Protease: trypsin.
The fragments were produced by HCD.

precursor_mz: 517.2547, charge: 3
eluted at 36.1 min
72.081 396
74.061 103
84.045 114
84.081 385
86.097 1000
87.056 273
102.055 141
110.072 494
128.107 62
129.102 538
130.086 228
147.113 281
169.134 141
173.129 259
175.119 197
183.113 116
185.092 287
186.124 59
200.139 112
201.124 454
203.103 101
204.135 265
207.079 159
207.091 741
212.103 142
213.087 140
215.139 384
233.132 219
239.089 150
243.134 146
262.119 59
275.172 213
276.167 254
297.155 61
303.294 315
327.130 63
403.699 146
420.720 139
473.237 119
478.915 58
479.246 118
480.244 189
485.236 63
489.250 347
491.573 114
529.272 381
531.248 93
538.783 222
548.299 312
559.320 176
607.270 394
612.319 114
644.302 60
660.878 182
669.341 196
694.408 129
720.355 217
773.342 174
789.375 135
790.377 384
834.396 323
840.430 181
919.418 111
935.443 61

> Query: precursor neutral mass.
1548.742 Da, which is the difference m/z − 1.00728 multiplied by 3.

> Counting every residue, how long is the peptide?
Residue count: 16.

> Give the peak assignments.
147.113  y1 +K
74.061  y1 2+
204.135  y2 +G
275.172  y3 +A
559.320  y7
840.430  y10 +SGH
420.720  y10 2+
489.250  y11 2+ +H
538.783  y12 2+ +V
612.319  y13 2+ +F
669.341  y14 2+ +N
478.915  y15 3+ +P
213.087  b2 +DP
327.130  b3 +N
129.102  y1-H2O
130.086  y1-NH3
186.124  y2-H2O
480.244  y11-H2O 2+
185.092  a2
72.081  Imm-V
84.081  Imm-K-NH3
87.056  Imm-N
110.072  Imm-H

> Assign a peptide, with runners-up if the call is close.
DPNFVHSGHGGAVAGK (0.99)
Likely interfering peptide: VTNLSEDTR (2+, m/z 517.76): y1 175.119, b2 201.124, y2 276.167, y5 607.270, y6 720.355, y7 834.396, y8 935.443